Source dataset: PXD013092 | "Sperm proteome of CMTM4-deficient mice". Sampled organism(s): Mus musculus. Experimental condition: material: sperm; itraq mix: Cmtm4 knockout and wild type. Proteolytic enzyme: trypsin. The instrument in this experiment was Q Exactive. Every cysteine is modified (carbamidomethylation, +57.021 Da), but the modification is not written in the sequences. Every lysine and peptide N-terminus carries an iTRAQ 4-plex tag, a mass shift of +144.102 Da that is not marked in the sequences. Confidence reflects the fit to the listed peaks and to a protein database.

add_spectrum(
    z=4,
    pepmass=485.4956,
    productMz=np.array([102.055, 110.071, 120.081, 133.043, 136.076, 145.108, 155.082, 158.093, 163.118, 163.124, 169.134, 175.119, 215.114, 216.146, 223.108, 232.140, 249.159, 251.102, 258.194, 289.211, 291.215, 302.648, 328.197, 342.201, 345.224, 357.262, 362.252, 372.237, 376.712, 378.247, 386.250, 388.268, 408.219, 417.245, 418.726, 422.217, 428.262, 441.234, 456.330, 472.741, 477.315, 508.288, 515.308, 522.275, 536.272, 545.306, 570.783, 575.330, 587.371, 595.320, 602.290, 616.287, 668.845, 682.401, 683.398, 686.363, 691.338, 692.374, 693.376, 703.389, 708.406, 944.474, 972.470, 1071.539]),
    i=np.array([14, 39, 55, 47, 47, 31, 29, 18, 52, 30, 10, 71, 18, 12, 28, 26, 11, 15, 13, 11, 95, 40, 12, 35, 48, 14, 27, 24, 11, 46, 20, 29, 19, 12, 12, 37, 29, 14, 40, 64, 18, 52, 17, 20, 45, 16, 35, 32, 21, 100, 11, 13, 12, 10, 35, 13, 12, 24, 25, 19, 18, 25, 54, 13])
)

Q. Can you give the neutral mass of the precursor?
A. Neutral mass: 1937.953 Da; formula: (m/z − 1.00728) × 4.

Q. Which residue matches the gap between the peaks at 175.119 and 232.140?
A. The step is 57.021; glycine (G) has residue mass 57.021 and matches it.

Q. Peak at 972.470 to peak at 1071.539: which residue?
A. Subtraction gives 99.069, which matches the residue mass of valine (V) (99.068).

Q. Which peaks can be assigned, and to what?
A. immonium E (102.055), immonium C(cam) (133.043), immonium Y (136.076), intact tag (145.108), y1-NH3+ (158.093), y1+ (175.119), y2-NH3+ (215.114), y2+ (232.140), b1+ (258.194), y3-NH3+ (328.197), b5++ (342.201), y3+ (345.224), b6++ (422.217), y4+ (508.288), b8++ (536.272), y5+ (595.320), b9++ (616.287), b5+ (683.398), y6+ (708.406), a7+ (944.474), b7+ (972.470), b8+ (1071.539)

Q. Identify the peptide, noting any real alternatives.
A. LRPGDCEVCISYLGR - 0.99

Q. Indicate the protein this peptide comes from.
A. Mesencephalic astrocyte-derived neurotrophic factor (Manf, Q9CXI5), residues 22 to 36.

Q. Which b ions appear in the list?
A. b1, b5, b6, b7, b8 and b9.

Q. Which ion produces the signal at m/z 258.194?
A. Ion b1+ is the peak at m/z 258.194: the first residue (L), charge 1+.